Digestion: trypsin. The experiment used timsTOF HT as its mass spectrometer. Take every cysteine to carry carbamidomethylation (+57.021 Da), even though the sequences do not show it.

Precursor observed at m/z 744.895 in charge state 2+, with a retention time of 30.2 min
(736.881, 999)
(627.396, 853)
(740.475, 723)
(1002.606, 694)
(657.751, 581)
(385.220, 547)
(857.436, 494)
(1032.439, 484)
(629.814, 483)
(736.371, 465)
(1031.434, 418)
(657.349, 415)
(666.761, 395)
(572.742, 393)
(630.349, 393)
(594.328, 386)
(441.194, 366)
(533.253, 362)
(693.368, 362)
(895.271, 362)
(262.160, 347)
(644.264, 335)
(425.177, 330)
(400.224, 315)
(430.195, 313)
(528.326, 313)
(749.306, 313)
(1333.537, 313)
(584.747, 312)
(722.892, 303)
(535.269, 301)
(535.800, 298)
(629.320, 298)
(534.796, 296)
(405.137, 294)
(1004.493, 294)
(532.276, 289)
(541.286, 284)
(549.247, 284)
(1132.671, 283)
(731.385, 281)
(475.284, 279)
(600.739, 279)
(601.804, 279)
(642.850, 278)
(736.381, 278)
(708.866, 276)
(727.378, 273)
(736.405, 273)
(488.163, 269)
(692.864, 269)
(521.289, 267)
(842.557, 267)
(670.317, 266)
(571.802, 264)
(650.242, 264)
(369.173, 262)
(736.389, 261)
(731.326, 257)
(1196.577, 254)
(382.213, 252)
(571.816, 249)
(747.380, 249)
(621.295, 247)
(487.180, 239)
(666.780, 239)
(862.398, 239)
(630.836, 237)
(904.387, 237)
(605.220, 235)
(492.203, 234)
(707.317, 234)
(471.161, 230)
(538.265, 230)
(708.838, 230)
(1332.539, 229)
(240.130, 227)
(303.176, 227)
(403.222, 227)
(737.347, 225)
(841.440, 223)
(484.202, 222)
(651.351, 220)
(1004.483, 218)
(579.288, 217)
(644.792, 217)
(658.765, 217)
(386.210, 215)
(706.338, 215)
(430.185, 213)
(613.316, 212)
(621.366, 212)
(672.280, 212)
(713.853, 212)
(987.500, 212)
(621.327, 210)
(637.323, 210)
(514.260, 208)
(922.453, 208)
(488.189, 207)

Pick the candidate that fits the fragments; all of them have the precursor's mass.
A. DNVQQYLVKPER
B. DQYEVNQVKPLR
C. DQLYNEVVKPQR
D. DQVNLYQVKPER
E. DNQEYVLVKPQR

Answer: E
b and y ions matched to peaks: 1 for A, 2 for B, 5 for C, 0 for D and 11 for E.

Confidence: confident
Annotated peaks: 627.396 y(5), 740.475 y(6), 1002.606 y(8), 630.349 y(10)++, 400.224 y(3), 528.326 y(4), 749.306 b(6), 736.381 prec-NH3++, 650.242 b(5), 487.180 b(4), 862.398 b(7), 303.176 y(2), 621.366 y(10)-H2O++